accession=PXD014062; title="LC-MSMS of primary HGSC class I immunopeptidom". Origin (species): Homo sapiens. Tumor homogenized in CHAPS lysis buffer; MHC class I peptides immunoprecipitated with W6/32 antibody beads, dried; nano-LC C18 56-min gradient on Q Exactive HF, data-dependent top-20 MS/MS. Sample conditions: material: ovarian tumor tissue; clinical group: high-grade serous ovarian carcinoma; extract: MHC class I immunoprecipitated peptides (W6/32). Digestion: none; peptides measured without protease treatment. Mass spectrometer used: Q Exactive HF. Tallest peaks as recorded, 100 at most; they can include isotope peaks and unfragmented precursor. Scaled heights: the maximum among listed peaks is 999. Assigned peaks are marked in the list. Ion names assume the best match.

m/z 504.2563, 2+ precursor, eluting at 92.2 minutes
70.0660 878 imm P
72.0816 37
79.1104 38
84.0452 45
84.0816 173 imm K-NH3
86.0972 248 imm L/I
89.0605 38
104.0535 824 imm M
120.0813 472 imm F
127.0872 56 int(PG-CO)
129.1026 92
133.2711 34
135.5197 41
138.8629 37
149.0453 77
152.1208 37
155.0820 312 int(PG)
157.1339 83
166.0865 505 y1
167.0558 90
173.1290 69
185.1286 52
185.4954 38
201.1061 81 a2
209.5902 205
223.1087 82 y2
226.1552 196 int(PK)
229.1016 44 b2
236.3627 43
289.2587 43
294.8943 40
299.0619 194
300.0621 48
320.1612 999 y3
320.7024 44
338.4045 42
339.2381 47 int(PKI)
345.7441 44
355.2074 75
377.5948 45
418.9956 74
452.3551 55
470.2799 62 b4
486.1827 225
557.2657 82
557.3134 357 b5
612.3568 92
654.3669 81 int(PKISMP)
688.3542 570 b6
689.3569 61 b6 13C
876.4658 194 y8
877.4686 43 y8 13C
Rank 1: MPKISMPGF (high)
Mods: none; Elemental formula: C46H74N10O11S2; Theoretical neutral mass: 1006.4980 Da; Share of listed intensity explained: 74%; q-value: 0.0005; Protein match: Neuroblast differentiation-associated protein AHNAK (AHNAK, Q09666); Organism: Homo sapiens; Residues whose order the peaks leave open: K3-I4